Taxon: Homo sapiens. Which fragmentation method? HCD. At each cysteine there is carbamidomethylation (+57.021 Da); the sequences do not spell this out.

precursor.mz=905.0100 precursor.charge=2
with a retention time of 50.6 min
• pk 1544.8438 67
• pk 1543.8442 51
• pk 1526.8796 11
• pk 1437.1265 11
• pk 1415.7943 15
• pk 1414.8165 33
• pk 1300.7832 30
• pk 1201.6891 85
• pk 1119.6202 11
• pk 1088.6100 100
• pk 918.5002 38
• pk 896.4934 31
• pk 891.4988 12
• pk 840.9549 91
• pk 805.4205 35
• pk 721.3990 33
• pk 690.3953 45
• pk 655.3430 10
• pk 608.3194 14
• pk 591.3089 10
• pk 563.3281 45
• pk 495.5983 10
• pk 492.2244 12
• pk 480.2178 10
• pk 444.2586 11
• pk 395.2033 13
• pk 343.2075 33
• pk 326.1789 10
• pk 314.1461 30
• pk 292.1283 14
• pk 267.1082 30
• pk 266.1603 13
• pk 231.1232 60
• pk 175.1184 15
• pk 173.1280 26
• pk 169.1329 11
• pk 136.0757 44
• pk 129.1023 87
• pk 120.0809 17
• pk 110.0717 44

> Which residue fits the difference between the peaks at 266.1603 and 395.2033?
Measured gap 129.0430 versus residue mass 129.0426: a match to glutamate (E).

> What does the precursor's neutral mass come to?
Take the m/z, subtract 1.00728, multiply what remains by 2, and you get 1808.005 Da.

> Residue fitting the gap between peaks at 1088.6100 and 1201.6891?
The distance between the peaks is 113.0791, which fits the residue mass of leucine or isoleucine (L/I), 113.0841.

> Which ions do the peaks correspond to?
y1 +R 175.12 | y3 +PA 343.21 | y4 +T 444.26 | y6 +VF 690.40 | y7 +D 805.42 | y8 +L 918.50 | y10 +GL 1088.61 | y11 +I 1201.69 | y12 +V 1300.78 | y13 +N 1414.82 | y14 +E 1543.84 | y15(2+) +H 840.95 | b2 +KH 266.16 | b3 +E 395.20 | b5 +NV 608.32 | b6 +I 721.40 | b8 +GL 891.50 | b10 +LD 1119.62 | y3-NH3 326.18 | b4-NH3 492.22 | precursor-NH3(2+) 896.49 | int(HE) 267.11 | int(HENV) 480.22 | imm(H) 110.07 | imm(F) 120.08 | y14 iso1 1544.84

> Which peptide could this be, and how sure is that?
KHENVIGLLDVFTPAR [90%]

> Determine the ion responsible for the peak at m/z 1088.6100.
The peak at m/z 1088.6100 is assigned to y10, which represents the last 10 residues (GLLDVFTPAR), charge 1+.

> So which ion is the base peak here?
m/z 1088.6100 = y10; the last 10 residues (GLLDVFTPAR), charge 1+.

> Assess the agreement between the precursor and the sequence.
Taking 905.0045 as the calculated m/z, the error equals +6.1 ppm.